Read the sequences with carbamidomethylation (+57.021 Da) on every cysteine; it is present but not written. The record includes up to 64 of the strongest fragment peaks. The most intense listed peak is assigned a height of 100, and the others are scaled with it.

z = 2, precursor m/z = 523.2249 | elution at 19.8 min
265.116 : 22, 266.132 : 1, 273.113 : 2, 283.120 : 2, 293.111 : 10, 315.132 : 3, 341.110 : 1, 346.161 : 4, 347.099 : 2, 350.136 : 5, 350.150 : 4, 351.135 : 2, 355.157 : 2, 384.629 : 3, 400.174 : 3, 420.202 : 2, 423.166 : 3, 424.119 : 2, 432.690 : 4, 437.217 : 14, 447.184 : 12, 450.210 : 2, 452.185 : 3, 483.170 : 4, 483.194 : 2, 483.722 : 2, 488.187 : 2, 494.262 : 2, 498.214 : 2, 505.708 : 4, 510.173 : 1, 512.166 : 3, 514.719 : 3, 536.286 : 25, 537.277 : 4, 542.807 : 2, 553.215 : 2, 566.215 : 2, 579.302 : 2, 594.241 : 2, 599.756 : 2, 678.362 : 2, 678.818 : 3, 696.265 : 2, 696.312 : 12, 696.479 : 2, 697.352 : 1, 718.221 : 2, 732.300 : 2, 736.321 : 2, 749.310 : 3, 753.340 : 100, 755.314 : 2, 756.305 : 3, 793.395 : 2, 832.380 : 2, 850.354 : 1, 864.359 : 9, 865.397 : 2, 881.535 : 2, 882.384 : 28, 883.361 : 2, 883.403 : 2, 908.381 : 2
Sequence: YEGCVFDR
Estimated probability: 0.99
Alternative assignments: nothing close
Mods: only the fixed ones | Molecular formula: C45H64N12O15S | Intensity explained: 66% | Bonds covered: 6 of 7 | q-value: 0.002 | Neutral mass: 1044.435 Da | Termini: one end was not made by the enzyme | Stretches of unproven order: D7-R8
Interpreted peaks: y6 = 753.340, y7 = 882.384, y4 = 536.286, a2 = 265.116, y3 = 437.217, y5 = 696.312, b2 = 293.111, y7-H2O = 864.359, b3 = 350.136, y7-H2O++ = 432.690, precursor-NH3++ = 514.719, b6 = 756.305, y6-NH3 = 736.321, b4 = 510.173

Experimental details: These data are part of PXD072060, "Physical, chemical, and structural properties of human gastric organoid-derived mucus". The study covers Homo sapiens and Sus scrofa domesticus. Proteolysis: trypsin. Run on Bruker Daltonics timsTOF series.